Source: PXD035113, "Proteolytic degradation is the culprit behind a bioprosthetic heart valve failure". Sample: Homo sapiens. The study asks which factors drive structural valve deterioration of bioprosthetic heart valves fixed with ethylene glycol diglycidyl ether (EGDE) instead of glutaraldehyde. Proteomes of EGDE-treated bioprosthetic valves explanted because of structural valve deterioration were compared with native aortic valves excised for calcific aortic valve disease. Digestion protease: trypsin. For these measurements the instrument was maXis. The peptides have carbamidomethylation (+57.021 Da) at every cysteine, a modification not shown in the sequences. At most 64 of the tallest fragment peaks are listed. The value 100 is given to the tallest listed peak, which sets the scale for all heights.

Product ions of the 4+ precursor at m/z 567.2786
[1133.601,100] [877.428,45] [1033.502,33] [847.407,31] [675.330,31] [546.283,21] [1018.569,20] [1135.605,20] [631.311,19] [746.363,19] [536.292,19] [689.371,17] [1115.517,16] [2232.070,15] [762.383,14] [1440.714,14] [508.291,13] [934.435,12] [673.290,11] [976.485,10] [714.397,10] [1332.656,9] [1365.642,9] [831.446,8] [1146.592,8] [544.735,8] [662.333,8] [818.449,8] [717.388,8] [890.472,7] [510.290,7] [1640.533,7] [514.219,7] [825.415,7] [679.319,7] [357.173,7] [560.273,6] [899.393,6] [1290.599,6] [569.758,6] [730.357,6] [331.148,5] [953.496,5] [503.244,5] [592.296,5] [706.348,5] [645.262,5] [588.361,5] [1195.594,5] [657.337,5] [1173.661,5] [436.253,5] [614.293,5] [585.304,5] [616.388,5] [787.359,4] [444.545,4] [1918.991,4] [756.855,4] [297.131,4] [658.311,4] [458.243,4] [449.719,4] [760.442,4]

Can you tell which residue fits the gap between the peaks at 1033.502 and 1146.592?
The residue matching the gap of 113.090 is leucine or isoleucine (L/I), residue mass 113.084.

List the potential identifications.
HRELPEDVGLDASTAESFHR
How sure: near certain, 99%

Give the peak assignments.
b7 = 877.428 | b9 = 1033.502 | y7 = 847.407 | y5 = 675.330 | y4 = 546.283 | b11++ = 631.311 | y6 = 746.363 | b4 = 536.292 | b6 = 762.383 | y8 = 934.435 | b8 = 976.485 | b12 = 1332.656 | b10 = 1146.592 | y12 = 1290.599 | y9++ = 503.244 | y18+++ = 658.311